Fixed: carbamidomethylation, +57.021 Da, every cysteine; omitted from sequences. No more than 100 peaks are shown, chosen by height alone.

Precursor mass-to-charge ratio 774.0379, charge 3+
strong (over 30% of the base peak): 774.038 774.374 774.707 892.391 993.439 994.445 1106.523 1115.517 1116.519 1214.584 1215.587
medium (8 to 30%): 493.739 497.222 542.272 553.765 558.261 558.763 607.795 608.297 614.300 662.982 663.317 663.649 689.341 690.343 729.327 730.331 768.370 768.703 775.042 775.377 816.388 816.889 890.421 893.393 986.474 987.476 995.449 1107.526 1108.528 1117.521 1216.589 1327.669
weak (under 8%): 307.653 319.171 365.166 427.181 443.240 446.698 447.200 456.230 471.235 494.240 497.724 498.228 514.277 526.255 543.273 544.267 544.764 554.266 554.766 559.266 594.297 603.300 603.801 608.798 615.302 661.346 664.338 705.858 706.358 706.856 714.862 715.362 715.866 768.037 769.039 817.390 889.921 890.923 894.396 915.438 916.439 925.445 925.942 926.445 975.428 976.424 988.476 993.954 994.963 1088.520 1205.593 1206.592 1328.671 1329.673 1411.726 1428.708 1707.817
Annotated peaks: 319.171 y3 +GSR | 456.230 y4 +H | 614.300 y6 +GT | 307.653 y6²⁺ | 729.327 y7 +D | 365.166 y7²⁺ | 892.391 y8 +Y | 446.698 y8²⁺ | 993.439 y9 +T | 497.222 y9²⁺ | 1106.523 y10 +I | 553.765 y10²⁺ | 1205.593 y11 +V | 603.300 y11²⁺ | 816.388 y15²⁺ | 889.921 y16²⁺ +F | 925.445 y17²⁺ +A | 662.982 y18³⁺ +H | 471.235 b4 | 542.272 b5 +A | 689.341 b6 +F | 915.438 b8 +PE | 986.474 b9 +A | 493.739 b9²⁺ | 1115.517 b10 +E | 558.261 b10²⁺ | 1214.584 b11 +V | 607.795 b11²⁺ | 1327.669 b12 +I | 664.338 b12²⁺ | 1428.708 b13 +T | 714.862 b13²⁺ | 975.428 y9-H2O | 1088.520 y10-H2O | 544.764 y10-H2O²⁺ | 594.297 y11-H2O²⁺ | 705.858 b13-H2O²⁺ | 443.240 a4 | 514.277 a5 | 661.346 a6 | 768.037 precursor-H2O³⁺ | 774.038 precursor³⁺ | 427.181 internal-PEAE | 447.200 y8²⁺ iso1 | 494.240 b9²⁺ iso1 | 497.724 y9²⁺ iso1 | 498.228 y9²⁺ iso2 | 543.273 b5 iso1 | 554.266 y10²⁺ iso1 | 554.766 y10²⁺ iso2 | 558.763 b10²⁺ iso1 | 559.266 b10²⁺ iso2 | 603.801 y11²⁺ iso1 | 608.297 b11²⁺ iso1 | 608.798 b11²⁺ iso2 | 615.302 y6 iso1 | 663.317 y18³⁺ iso1 | 663.649 y18³⁺ iso2 | 690.343 b6 iso1 | 706.358 b13-H2O²⁺ iso1 | 706.856 b13-H2O²⁺ iso2 | 715.362 b13²⁺ iso1 | 715.866 b13²⁺ iso2 | 730.331 y7 iso1 | 768.370 precursor-H2O³⁺ iso1 | 768.703 precursor-H2O³⁺ iso2 | 769.039 precursor-H2O³⁺ iso3 | 774.374 precursor³⁺ iso1 | 774.707 precursor³⁺ iso2 | 775.042 precursor³⁺ iso3 | 816.889 y15²⁺ iso1 | 817.390 y15²⁺ iso2 | 890.421 y16²⁺ iso1 | 890.923 y16²⁺ iso2 | 893.393 y8 iso1 | 894.396 y8 iso2 | 916.439 b8 iso1 | 925.942 y17²⁺ iso1 | 926.445 y17²⁺ iso2 | 976.424 y9-H2O iso1 | 987.476 b9 iso1 | 988.476 b9 iso2 | 994.445 y9 iso1 | 995.449 y9 iso2 | 1107.526 y10 iso1 | 1108.528 y10 iso2 | 1116.519 b10 iso1 | 1117.521 b10 iso2 | 1206.592 y11 iso1 | 1215.587 b11 iso1 | 1216.589 b11 iso2 | 1328.671 b12 iso1 | 1329.673 b12 iso2
Sequences that fit:
  YGLHAFPEAEVITYDGTHGSR (confidence 99%)
Calculated mass: 2319.0920 Da
Error: -0.1 ppm
Explained intensity: 98%
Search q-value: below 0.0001
Organism: Ferrimicrobium acidiphilum
Neutral mass: 2319.092 Da

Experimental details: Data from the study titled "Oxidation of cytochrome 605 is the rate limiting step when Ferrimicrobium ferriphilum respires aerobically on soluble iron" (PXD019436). Taxonomy: Ferrimicrobium acidiphilum DSM 19497. Recorded for this sample: strain: DSM 19497; material: cells. The digestion used trypsin. MS instrument: Orbitrap Fusion | fragmentation: HCD.